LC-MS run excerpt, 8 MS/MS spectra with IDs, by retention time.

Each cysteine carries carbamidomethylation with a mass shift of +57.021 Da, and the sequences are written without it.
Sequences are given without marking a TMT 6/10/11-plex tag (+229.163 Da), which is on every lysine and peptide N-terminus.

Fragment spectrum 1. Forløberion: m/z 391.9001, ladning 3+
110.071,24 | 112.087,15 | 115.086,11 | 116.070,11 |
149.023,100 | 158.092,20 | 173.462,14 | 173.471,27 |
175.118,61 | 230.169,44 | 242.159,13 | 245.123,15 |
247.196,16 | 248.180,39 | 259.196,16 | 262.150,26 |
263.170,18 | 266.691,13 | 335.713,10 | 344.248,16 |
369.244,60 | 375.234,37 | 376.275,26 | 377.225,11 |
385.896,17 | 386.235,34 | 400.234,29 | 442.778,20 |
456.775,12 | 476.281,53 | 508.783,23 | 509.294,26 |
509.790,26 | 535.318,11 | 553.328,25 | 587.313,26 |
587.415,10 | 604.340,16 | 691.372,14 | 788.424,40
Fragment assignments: 175.118 y(1) +R | 262.150 y(2) +S | 375.234 y(3) +L | 476.281 y(4) +T | 604.340 y(5) +Q | 691.372 y(6) +S | 788.424 y(7) +P | 400.234 b(5)²⁺ | 456.775 b(6)²⁺ +L | 158.092 y(1)-NH3 | 245.123 y(2)-NH3 | 587.313 y(5)-NH3 | 553.328 b(3)-NH3 | 385.896 prec-H2O³⁺ | 112.087 Imm-R-NH3 | 230.169 cleaved tag
Call: RPSQTLSR (0.99)

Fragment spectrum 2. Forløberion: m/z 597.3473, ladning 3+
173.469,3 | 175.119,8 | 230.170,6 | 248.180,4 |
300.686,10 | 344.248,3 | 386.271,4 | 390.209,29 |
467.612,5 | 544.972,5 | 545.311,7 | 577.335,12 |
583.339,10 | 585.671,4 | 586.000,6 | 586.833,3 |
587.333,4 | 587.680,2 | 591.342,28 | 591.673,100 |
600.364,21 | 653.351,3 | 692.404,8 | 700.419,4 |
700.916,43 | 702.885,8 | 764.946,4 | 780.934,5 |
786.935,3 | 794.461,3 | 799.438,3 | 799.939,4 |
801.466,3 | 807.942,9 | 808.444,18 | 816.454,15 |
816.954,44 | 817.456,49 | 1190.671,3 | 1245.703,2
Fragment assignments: 175.119 y(1) +R | 390.209 y(3) +QS | 1190.671 y(8) | 653.351 y(9)²⁺ +D | 702.885 y(10)²⁺ +V | 386.271 b(1) +R | 600.364 b(3) +VD | 300.686 b(3)²⁺ | 700.916 b(8)²⁺ | 764.946 b(9)²⁺ +Q | 586.833 y(8)-H2O²⁺ | 583.339 b(3)-NH3 | 692.404 b(8)-NH3²⁺ | 591.342 prec-H2O³⁺ | 591.673 prec-NH3³⁺ | 230.170 cleaved tag
Call: RVDQLKSDQSR (0.99)

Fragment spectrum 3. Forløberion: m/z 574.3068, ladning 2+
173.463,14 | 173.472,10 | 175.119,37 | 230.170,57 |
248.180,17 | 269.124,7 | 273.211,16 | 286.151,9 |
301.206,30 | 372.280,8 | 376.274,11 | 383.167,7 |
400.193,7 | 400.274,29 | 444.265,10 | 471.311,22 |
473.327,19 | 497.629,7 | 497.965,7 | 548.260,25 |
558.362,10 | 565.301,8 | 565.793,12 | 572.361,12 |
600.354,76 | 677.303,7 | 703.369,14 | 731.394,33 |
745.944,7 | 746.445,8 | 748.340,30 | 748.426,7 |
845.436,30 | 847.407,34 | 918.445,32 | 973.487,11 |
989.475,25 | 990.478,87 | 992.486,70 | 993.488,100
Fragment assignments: 175.119 y(1) +R | 548.260 y(4) +MNQ | 677.303 y(5) +E | 748.340 y(6) +A | 847.407 y(7) +V | 301.206 b(1) +A | 400.274 b(2) +V | 471.311 b(3) +A | 600.354 b(4) +E | 731.394 b(5) +M | 845.436 b(6) +N | 973.487 b(7) +Q | 286.151 y(2)-NH3 | 400.193 y(3)-NH3 | 273.211 a(1) | 372.280 a(2) | 572.361 a(4) | 565.301 prec-H2O²⁺ | 565.793 prec-NH3²⁺ | 230.170 cleaved tag
Call: AVAEMNQR (0.99)

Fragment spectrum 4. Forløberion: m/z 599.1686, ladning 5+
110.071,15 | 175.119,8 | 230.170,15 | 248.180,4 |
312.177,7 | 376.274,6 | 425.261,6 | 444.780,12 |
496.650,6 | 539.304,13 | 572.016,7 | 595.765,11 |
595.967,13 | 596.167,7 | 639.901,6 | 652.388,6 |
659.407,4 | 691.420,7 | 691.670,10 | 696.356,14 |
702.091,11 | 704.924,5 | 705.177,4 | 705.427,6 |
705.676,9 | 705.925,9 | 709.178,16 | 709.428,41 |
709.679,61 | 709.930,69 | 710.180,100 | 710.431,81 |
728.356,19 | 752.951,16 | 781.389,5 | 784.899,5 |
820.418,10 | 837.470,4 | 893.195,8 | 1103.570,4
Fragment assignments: 376.274 y(1) +K | 639.901 y(7)²⁺ | 752.951 y(9)²⁺ +PE | 702.091 y(12)³⁺ +ELK | 444.780 b(4)²⁺ | 496.650 b(7)³⁺ +ELK | 572.016 b(9)³⁺ +PE | 595.765 prec-NH3⁵⁺ | 230.170 cleaved tag | 595.967 prec-NH3⁵⁺ iso1 | 596.167 prec-NH3⁵⁺ iso2
Call: SKVDELKPEFQNVGKK (0.90)

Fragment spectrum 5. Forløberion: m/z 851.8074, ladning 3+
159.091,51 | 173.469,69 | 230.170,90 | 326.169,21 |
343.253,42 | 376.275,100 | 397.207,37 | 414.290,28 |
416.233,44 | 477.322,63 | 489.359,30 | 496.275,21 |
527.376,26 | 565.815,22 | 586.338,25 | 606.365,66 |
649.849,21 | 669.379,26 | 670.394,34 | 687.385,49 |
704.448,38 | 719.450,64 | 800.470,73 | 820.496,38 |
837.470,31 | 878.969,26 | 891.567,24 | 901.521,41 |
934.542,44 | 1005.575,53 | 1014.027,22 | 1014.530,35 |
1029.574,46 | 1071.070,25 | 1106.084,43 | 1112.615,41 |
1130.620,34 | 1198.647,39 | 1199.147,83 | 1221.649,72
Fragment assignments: 376.275 y(1) +K | 891.567 y(6) | 670.394 y(9)²⁺ +RYE | 1014.027 y(16)²⁺ | 1106.084 y(18)²⁺ +AI | 343.253 b(1) +L | 414.290 b(2) +A | 527.376 b(3) +I | 230.170 cleaved tag | 1014.530 y(16)²⁺ iso1
Call: LAIAAETEADRYETTLTVK (0.90)

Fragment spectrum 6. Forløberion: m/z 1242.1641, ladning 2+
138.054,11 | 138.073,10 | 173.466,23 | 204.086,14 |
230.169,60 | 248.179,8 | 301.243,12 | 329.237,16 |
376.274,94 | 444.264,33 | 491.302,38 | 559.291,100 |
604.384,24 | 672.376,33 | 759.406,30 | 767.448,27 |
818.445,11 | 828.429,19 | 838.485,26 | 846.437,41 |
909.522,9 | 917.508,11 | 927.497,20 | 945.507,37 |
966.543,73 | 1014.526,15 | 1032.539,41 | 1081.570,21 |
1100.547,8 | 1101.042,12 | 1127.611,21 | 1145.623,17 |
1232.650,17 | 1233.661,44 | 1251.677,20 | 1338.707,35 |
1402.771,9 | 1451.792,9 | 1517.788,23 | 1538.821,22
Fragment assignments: 376.274 y(1) +K | 491.302 y(2) +D | 604.384 y(3) +I | 767.448 y(4) +Y | 838.485 y(5) +A | 909.522 y(6) +A | 966.543 y(7) +G | 1081.570 y(8) +D | 1251.677 y(10) +GL | 1338.707 y(11) +S | 1451.792 y(12) +I | 1538.821 y(13) +S | 329.237 b(1) +V | 444.264 b(2) +D | 559.291 b(3) +D | 672.376 b(4) +I | 759.406 b(5) +S | 846.437 b(6) +S | 945.507 b(7) +V | 1032.539 b(8) +S | 1145.623 b(9) +I | 1232.650 b(10) +S | 1402.771 b(12) +GL | 1517.788 b(13) +D | 828.429 b(6)-H2O | 927.497 b(7)-H2O | 1014.526 b(8)-H2O | 1127.611 b(9)-H2O | 301.243 a(1) | 818.445 a(6) | 917.508 a(7) | 1233.661 prec-NH3²⁺ | 230.169 cleaved tag
Call: VDDISSVSISGLDGAAYIDK (0.99)

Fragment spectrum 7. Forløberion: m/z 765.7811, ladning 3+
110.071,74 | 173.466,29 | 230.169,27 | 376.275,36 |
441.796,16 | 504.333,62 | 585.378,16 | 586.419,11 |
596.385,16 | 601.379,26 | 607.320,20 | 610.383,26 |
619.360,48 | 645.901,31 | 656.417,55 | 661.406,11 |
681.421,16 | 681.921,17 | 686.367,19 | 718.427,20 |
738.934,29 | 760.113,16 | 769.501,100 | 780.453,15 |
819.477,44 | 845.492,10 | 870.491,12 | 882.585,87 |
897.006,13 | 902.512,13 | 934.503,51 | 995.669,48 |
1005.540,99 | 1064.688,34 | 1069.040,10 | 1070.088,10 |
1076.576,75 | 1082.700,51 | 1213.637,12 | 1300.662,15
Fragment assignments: 376.275 y(1) +K | 504.333 y(2) +Q | 619.360 y(3) +D | 718.427 y(4) +V | 819.477 y(5) +T | 934.503 y(6) +D | 1005.540 y(7) +A | 1076.576 y(8) +A | 1213.637 y(9) +H | 607.320 y(9)²⁺ | 1300.662 y(10) +S | 585.378 b(3) +ELL | 656.417 b(4) +A | 769.501 b(5) +L | 882.585 b(6) +L | 995.669 b(7) +L | 1082.700 b(8) +S | 610.383 b(9)²⁺ +H | 645.901 b(10)²⁺ +A | 681.421 b(11)²⁺ +A | 738.934 b(12)²⁺ +D | 1064.688 b(8)-H2O | 601.379 b(9)-H2O²⁺ | 780.453 b(13)-H2O²⁺ | 760.113 prec-NH3³⁺ | 110.071 Imm-H | 230.169 cleaved tag | 681.921 b(11)²⁺ iso1
Call: ELLALLLSHAADTVDQK (0.99)

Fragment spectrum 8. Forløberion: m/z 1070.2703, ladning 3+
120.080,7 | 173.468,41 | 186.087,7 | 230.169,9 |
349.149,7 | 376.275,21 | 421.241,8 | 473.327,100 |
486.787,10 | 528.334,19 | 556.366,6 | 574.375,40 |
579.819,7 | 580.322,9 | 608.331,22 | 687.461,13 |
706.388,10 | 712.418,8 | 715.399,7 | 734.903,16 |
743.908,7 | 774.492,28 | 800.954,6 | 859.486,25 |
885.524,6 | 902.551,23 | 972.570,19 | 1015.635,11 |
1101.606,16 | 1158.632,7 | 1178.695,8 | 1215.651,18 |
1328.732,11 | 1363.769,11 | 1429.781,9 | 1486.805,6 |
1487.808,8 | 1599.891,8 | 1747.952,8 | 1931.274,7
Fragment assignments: 376.275 y(1) +K | 473.327 y(2) +P | 574.375 y(3) +T | 687.461 y(4) +I | 774.492 y(5) +S | 902.551 y(6) +Q | 1015.635 y(7) +L | 1178.695 y(8) +Y | 1363.769 y(10) +GQ | 528.334 b(3) +ALN | 712.418 b(5) +PS | 859.486 b(6) +F | 972.570 b(7) +L | 1101.606 b(8) +E | 1158.632 b(9) +G | 1215.651 b(10) +G | 1328.732 b(11) +L | 1429.781 b(12) +T | 1486.805 b(13) +G | 1599.891 b(14) +I | 556.366 y(3)-H2O | 885.524 y(6)-NH3 | 186.087 internal GQ | 349.149 internal GQY | 120.080 Imm-F | 230.169 cleaved tag | 1487.808 b(13) iso1
Call: ALNPSFLEGGLTGIFVGQYLQSITPK (0.99)

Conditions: The sample derives from Thermochaetoides thermophila. Experimental condition: strain: CGMCC 3.17990; material: mycelium; medium: CCM medium; time: 3 days growth; temperature: 30, 50 and 55 °C mixed in one TMT set; fraction: 16. Protease: trypsin. Acquisition: HCD on Q Exactive Plus.